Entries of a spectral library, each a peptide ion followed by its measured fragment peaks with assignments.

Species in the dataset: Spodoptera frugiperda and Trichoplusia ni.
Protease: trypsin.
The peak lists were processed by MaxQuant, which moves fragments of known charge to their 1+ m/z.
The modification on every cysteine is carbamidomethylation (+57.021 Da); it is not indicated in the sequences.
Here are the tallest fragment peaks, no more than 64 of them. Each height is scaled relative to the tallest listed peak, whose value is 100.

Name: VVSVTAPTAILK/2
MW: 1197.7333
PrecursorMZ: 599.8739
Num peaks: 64
110.0715 59
115.0868 7
120.0809 49
129.0659 7
129.1023 43 y1-H2O
130.0863 19 y1-NH3
136.0757 44
141.1021 8
143.1178 8
147.1127 27 y1
155.0814 14
158.0919 7
159.1127 26
169.0972 7
171.1131 9
171.1491 100 a2
173.1284 15
175.1191 32
183.1127 7
183.1490 6
185.0912 6
185.1647 18
186.0872 6
187.1075 16
197.1283 16
199.1077 7
199.1440 39 b2
199.1803 15
201.1232 10
212.1026 18
213.1595 8
215.1387 15
222.1234 7
226.1185 12
226.1538 7
228.1339 10
235.1204 8
244.1652 14
250.1182 16
252.1335 10 internal TAP-H2O
254.1488 11
260.1966 12 y2
268.1663 36 b3-H2O
270.1445 26 internal TAP
286.1743 17 b3
298.1391 8
341.1815 13 internal APTA
355.2331 10
373.2804 6 y3
383.2286 19 internal PTAI
424.2181 9
537.3027 7
555.3151 6
563.3046 10
592.3011 6
642.4178 37 y6
713.4595 12 y7
797.3998 28
814.5031 23 y8
1000.6039 27 y10
1222.5959 7
1309.6233 8
1410.6647 7
1511.7216 7
Est. probability: 0.99

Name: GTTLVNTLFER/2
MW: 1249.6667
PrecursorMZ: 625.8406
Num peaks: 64
110.0716 27
113.0712 6
120.0810 50 F immonium
129.1024 19
130.0864 10
131.0814 6 a2
136.0757 19
141.0657 7 b2-H2O
147.1127 14
159.0766 7 b2
159.0918 9
169.1335 8
175.1191 35 y1
181.0971 6
185.1649 11
187.1441 35 internal TL-CO
196.1082 8
197.1284 10 internal TL-H2O
198.0873 5 internal NT-H2O
200.1393 6
201.1234 9
209.0913 5
214.1185 8 internal VN
215.1390 26 internal TL
216.0980 6 internal NT
219.1161 8
221.1282 9
224.1029 36
229.1184 6
242.1135 64 b3-H2O
247.1110 8
249.1233 25 internal FE-CO
260.1241 12 b3
277.1180 19 internal FE
296.1576 5
301.1293 5
304.1613 7 y2
309.1921 9
327.2028 7 internal LVN
329.1830 6 internal NTL
330.1495 6
345.2126 7 a4
348.1584 6
355.1973 16 b4-H2O
371.2025 5
373.2089 7 b4
434.2030 8 y3-NH3
451.2292 16 y3
470.2689 13
564.3143 15 y4
599.3152 10
665.3616 21 y5
728.3552 13
761.3942 7 y6-H2O
762.3806 17 y6-NH3
779.4040 100 y6
861.4500 11 y7-NH3
875.4247 10
878.4722 97 y7
899.4493 5
976.4713 19
991.5565 27 y8
1092.6053 11 y9
1165.5490 10
Est. probability: 0.99

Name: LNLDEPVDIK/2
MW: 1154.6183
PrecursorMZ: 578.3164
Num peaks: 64
110.0716 22
120.0810 25
129.1024 36 y1-H2O
130.0864 21 y1-NH3
131.1180 15
136.0758 29
141.1023 18
147.1129 44 y1
155.1178 6
159.0919 6
169.1335 14 internal PV-CO
175.1193 17
181.0968 5
183.0555 11
183.1129 52
183.1486 10
185.1650 5
197.1285 13 internal PV
200.1394 40 a2
201.1234 13 internal LD-CO
211.1078 39 b2-NH3
211.1409 5
215.1025 5 internal VD
215.1386 7
225.1232 6
228.1343 100 b2
229.1180 11 internal LD
242.1498 8
242.1865 6 y2-H2O
245.0765 8 internal DE
258.1606 11
260.1969 62 y2
288.2030 17
296.1970 25
312.1554 84 internal PVD
326.1712 10 internal EPV
341.2178 5 b3
342.1279 8 internal DEP
358.1617 7 internal LDE
367.2340 8
375.2241 33 y3
397.2454 15
423.1870 18
425.2403 17 internal PVDI
441.1981 9 internal DEPV
471.2710 11
540.2672 5
549.2994 7
556.2268 8
571.3456 71 y5
655.2939 6
669.3082 11
682.3776 22 y6-H2O
700.3873 20 y6
704.3459 6
712.3613 6
781.3839 14
815.4149 35 y7
868.5024 8
877.4268 6
914.4837 12
928.4987 28 y8
1025.5149 6 y9-NH3
1042.5444 9 y9
Est. probability: 0.90
Runners-up: LNLDEPVDLK (confidence 0.05)

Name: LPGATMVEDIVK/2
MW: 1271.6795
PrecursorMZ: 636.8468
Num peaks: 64
110.0716 18
120.0810 57
127.0866 13
129.1024 80 y1-H2O
130.0864 40 y1-NH3
136.0758 31
147.1128 72 y1
155.0815 57
174.0547 15
175.1191 19
183.1132 19
183.1492 32 a2
187.1439 12
201.1233 20
203.1029 14
207.1128 100
211.1439 19 b2
213.0870 28
215.1390 13
219.1491 13
226.1187 49 internal PGA
229.1176 15
231.0974 41
234.1447 16
235.1076 58
246.1812 26 y2
275.2077 22
279.1342 13
294.1446 21
309.1557 18
312.1542 44
316.1497 11
318.1454 13
327.1652 11 internal PGAT
330.1646 13
344.1442 10 internal VED
359.2659 14 y3
360.1540 10
423.1873 24
425.2398 11
441.1991 30
458.2094 13 internal PGATM
462.2569 11
474.2928 15 y4
489.3396 14
554.2834 12
557.2780 11 internal PGATMV
603.3281 47
618.3845 23
662.3754 11
667.3160 21
702.4036 30 y6
717.4502 50
791.4135 12
801.3435 27
830.5364 28
833.4448 26 y7
914.4285 22 b9
934.4906 36 y8
938.4816 17
1005.5313 21 y9
1062.5509 71 y10
1141.5913 16 y11-H2O
1159.6029 70 y11
Est. probability: 0.99